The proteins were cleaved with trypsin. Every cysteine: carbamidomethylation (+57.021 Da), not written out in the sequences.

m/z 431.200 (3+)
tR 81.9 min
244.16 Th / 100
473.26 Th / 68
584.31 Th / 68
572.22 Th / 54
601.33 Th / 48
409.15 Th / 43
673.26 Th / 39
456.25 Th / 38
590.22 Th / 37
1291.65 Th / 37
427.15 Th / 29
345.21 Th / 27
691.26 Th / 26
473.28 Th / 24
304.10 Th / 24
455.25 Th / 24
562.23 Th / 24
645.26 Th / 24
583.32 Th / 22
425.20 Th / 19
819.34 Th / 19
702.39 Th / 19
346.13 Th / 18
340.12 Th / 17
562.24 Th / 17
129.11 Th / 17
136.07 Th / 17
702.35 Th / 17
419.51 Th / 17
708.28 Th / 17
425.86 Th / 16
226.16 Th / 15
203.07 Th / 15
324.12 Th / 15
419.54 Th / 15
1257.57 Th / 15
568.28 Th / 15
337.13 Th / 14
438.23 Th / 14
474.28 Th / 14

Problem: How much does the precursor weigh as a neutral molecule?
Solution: 1290.578 Da = 3 × (m/z − 1.00728).

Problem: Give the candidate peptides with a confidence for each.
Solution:
1. DSHSYTQQTPK, very high

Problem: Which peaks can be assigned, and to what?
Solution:
244.16,y2+
473.26,y4+
584.31,y5-NH3+
601.33,y5+
409.15,b4-H2O+
673.26,b6-H2O+
456.25,y4-NH3+
590.22,b5+
427.15,b4+
345.21,y3+
691.26,b6+
455.25,y4-H2O+
562.23,a5+
583.32,y5-H2O+
425.20,precursor-H2O+++
819.34,b7+
346.13,b6++
340.12,b3+
136.07,Imm-Y
337.13,b6-H2O++

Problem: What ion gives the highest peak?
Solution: For m/z 244.16, the assignment is y2+: the last 2 residues (PK), charge 1+.

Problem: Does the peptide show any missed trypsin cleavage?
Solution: There are none.